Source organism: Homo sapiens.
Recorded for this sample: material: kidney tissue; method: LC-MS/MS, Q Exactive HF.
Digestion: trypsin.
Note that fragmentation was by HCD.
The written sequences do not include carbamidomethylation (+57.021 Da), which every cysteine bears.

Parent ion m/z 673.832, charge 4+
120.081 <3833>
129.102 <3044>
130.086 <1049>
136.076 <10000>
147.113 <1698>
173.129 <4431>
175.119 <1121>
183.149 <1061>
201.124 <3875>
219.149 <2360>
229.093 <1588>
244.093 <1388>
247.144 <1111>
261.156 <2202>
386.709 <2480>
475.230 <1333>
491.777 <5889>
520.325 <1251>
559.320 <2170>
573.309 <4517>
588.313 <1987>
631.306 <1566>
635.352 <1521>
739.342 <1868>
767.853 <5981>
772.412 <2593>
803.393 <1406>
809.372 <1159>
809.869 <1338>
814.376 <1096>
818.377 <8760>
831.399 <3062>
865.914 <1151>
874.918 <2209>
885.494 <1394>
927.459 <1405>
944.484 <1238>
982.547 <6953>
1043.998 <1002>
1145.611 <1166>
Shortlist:
1) VFNNIGADLLTGSESENKEDGLQNK [firm, 99%]
Monoisotopic mass: 2691.2988 Da
Matched intensity: 54%
From protein: SCY1-like protein 2 (SCYL2, Q6P3W7)
Organism: Homo sapiens
Order not shown by the fragments: V1-F2, G6-D8, S13-E14, S15-K18, E19-D20, G21-Q23
Peaks accounted for: 120.081 Imm-F; 129.102 y1-H2O; 130.086 y1-NH3; 147.113 y1; 219.149 a2; 229.093 int(NN); 244.093 int(EN); 247.144 b2; 261.156 y2; 475.230 b4; 559.320 y5; 588.313 b5; 631.306 y11²⁺; 739.342 y13²⁺; 767.853 y14²⁺; 803.393 y7; 809.372 y15-H2O²⁺; 809.869 y15-NH3²⁺; 814.376 b8-NH3; 818.377 y15²⁺; 831.399 b8; 865.914 y16-H2O²⁺; 874.918 y16²⁺; 927.459 b9-NH3; 944.484 b9; 1043.998 y20-H2O²⁺